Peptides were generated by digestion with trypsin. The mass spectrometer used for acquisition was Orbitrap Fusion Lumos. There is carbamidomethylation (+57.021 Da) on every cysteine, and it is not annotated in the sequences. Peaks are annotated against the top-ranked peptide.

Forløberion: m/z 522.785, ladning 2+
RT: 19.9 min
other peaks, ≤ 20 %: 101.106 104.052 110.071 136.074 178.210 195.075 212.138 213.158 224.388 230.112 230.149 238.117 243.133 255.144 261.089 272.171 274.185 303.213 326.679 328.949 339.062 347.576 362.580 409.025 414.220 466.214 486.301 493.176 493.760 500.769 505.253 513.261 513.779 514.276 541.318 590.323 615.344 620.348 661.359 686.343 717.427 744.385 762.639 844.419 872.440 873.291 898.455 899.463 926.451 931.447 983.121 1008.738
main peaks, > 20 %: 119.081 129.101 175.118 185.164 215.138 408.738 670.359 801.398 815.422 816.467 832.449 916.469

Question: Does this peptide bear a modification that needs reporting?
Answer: No modification to report.

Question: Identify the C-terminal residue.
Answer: Arginine, written R.

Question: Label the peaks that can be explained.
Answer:
mz,ion
101.106,a1
175.118,y1
212.138,b2-18
230.149,b2
255.144,y2-17
272.171,y2
486.301,y4
513.779,precursor-18(2+)
514.276,precursor-17(2+)
615.344,y5
744.385,y6
815.422,y7
898.455,y8-18
916.469,y8

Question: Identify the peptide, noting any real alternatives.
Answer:
1) KTAEELTPR (0.99)